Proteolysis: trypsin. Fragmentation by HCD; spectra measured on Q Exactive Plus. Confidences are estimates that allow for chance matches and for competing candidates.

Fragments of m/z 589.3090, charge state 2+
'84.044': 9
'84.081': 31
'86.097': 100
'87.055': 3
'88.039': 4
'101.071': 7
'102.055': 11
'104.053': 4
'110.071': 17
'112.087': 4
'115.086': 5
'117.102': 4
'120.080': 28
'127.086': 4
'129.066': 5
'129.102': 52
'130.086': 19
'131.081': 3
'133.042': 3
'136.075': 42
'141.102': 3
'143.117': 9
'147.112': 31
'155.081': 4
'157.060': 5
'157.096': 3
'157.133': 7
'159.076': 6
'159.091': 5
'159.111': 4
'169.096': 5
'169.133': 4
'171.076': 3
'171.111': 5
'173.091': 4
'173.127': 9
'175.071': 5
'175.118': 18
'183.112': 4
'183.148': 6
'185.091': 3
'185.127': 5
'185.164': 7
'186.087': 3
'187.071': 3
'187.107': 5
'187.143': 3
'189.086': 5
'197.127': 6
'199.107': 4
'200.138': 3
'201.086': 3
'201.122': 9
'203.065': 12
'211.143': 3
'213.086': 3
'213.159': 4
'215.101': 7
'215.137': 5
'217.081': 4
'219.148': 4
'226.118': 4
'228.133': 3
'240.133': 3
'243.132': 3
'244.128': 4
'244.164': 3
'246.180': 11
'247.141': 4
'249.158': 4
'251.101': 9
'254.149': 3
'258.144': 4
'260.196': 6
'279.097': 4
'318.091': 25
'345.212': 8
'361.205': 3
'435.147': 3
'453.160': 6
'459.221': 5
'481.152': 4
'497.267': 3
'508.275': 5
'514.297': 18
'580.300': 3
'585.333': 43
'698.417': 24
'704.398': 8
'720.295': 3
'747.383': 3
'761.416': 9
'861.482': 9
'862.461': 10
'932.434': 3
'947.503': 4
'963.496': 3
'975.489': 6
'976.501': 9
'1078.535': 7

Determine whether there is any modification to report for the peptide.
Yes, namely deamidation on N2.

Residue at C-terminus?
K = lysine.

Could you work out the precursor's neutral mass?
Taking the proton mass 1.00728 off the m/z and then multiplying by 2 gives 1176.603 Da.

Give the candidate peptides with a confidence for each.
VN(deam)TTGPVFDVK, 0.99

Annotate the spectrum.
K-NH3 immonium: 84.081
D immonium: 88.039
F immonium: 120.080
y1-H2O+: 129.102
y1-NH3+: 130.086
y1+: 147.112
a2+: 187.107
b2+: 215.101
y2+: 246.180
y3+: 361.205
y4+: 508.275
prec-H2O++: 580.300
y6+: 704.398
y7+: 761.416
y8+: 862.461
b9+: 932.434
y10+: 1078.535